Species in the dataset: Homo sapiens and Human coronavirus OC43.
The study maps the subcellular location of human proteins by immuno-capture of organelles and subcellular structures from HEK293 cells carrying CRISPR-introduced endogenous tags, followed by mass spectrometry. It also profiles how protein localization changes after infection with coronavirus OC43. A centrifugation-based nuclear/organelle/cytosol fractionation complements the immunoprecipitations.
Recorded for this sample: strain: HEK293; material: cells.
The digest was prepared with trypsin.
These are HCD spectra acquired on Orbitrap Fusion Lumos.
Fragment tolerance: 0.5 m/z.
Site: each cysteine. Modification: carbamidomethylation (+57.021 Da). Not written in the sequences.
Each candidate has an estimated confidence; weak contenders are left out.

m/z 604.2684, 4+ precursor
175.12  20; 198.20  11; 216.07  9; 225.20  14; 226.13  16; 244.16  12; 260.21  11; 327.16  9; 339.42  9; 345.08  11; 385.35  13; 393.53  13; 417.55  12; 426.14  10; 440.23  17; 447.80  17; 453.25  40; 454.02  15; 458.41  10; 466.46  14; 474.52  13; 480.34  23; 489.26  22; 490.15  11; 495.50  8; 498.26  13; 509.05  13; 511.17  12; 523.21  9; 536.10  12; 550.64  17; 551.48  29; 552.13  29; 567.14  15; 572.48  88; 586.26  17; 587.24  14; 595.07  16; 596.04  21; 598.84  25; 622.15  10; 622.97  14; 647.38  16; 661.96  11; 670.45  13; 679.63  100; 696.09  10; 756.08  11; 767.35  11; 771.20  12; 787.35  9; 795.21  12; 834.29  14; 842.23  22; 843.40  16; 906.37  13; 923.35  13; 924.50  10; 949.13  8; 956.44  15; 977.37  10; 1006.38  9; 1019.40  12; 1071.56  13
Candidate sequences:
* SHCLSEGATNPQISHSNSM[+15.9949]QGR - confident, 99%
PTMs: oxidation on M19 | Molecular formula: C94H152N34O37S2 | Theoretical neutral mass: 2413.0499 Da | Share of listed intensity explained: 24% | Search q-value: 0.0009 | From protein: Rho guanine nucleotide exchange factor TIAM1 (TIAM1, Q13009) | Protein positions: 294-315 | Precursor neutral mass: 2413.044 Da | Order taken from the database: S1-H2, C3-L4, S5-G7, A8-N10, P11-I13, S14-H15, S16-G21
Annotated peaks:
175.12  20 <y1>; 198.20  11 <n/a>; 216.07  9 <n/a>; 225.20  14 <b2>; 226.13  16 <n/a>; 244.16  12 <n/a>; 260.21  11 <n/a>; 327.16  9 <n/a>; 339.42  9 <n/a>; 345.08  11 <n/a>; 385.35  13 <n/a>; 393.53  13 <n/a>; 417.55  12 <n/a>; 426.14  10 <n/a>; 440.23  17 <n/a>; 447.80  17 <n/a>; 453.25  40 <y12+++>; 454.02  15 <n/a>; 458.41  10 <n/a>; 466.46  14 <n/a>; 474.52  13 <n/a>; 480.34  23 <n/a>; 489.26  22 <y4-H2O>; 490.15  11 <n/a>; 495.50  8 <n/a>; 498.26  13 <b4>; 509.05  13 <n/a>; 511.17  12 <n/a>; 523.21  9 <n/a>; 536.10  12 <n/a>; 550.64  17 <n/a>; 551.48  29 <n/a>; 552.13  29 <n/a>; 567.14  15 <b5-H2O or y10++>; 572.48  88 <n/a>; 586.26  17 <n/a>; 587.24  14 <n/a>; 595.07  16 <n/a>; 596.04  21 <n/a>; 598.84  25 <n/a>; 622.15  10 <n/a>; 622.97  14 <n/a>; 647.38  16 <n/a>; 661.96  11 <n/a>; 670.45  13 <n/a>; 679.63  100 <y12++>; 696.09  10 <n/a>; 756.08  11 <n/a>; 767.35  11 <n/a>; 771.20  12 <b7>; 787.35  9 <n/a>; 795.21  12 <y7>; 834.29  14 <n/a>; 842.23  22 <n/a>; 843.40  16 <n/a>; 906.37  13 <n/a>; 923.35  13 <n/a>; 924.50  10 <n/a>; 949.13  8 <n/a>; 956.44  15 <n/a>; 977.37  10 <n/a>; 1006.38  9 <n/a>; 1019.40  12 <y9>; 1071.56  13 <n/a>